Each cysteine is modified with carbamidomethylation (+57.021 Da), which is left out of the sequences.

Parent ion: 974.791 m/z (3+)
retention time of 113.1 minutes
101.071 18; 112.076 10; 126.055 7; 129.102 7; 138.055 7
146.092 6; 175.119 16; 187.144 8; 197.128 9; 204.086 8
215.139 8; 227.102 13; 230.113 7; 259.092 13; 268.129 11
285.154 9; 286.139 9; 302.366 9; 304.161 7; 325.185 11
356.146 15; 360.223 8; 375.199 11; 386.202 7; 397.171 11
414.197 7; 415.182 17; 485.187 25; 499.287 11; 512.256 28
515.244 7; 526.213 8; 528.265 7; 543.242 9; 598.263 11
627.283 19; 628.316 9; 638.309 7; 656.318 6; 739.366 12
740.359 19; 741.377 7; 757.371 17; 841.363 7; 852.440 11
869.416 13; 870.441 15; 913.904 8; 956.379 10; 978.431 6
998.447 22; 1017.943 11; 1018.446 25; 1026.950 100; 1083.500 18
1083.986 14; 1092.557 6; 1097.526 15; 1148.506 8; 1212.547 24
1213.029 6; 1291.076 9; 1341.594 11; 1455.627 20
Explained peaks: y17++ = 1026.950, y4 = 512.256, y17-H2O++ M+1 = 1018.446, int(PEEE) = 485.187, y10 = 1212.547, y8 = 998.447, y12 = 1455.627, y5 = 627.283, y6 = 740.359, immonium Q = 101.071, y18++ = 1083.500, b6 = 757.371, int(K[Formyl]EE) = 415.182, y1 = 175.119, y9 = 1097.526, b7 = 870.441, int(PEE) = 356.146, y18++ M+1 = 1083.986, y7 = 869.416, int(PE) = 227.102, int(EE) = 259.092, b6-H2O = 739.366, y3 = 375.199, y10-NH3++ = 598.263, b3-H2O = 325.185, y11 = 1341.594, b7-H2O = 852.440, int(K[Formyl]EE-H2O) = 397.171, y17-H2O++ = 1017.943, b4 = 499.287, int(K[Formyl]E-H2O) = 268.129, b2-H2O = 197.128, int(QK[Formyl]) = 285.154, b5 = 628.316, int(QK[Formyl]EE) = 543.242, int(K[Formyl]E) = 286.139, y15++ = 913.904, b2 = 215.139, a2 = 187.144, int(K[Formyl]EEI) = 528.265, int(TQK[Formyl]) = 386.202, y2 = 304.161, int(QK[Formyl]E) = 414.197, int(TQK[Formyl]E) = 515.244, int(TQ) = 230.113, y16++ = 978.431
Sequence: LTQK[Formyl]EEIPEEELNEDVEEIDHAER [90%]
Mods: formylation on K4
Theoretical neutral mass: 2921.3414 Da
Explained intensity: 84%

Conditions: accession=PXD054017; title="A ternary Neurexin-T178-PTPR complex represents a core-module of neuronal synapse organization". Organisms in this study: Mus musculus and Rattus norvegicus. Sample conditions: material: brain membrane fraction; treatment: none (input membranes); method: Q Exactive HF-X, HCD top25. The peptides result from digestion with trypsin. For these spectra the fragmentation method was HCD.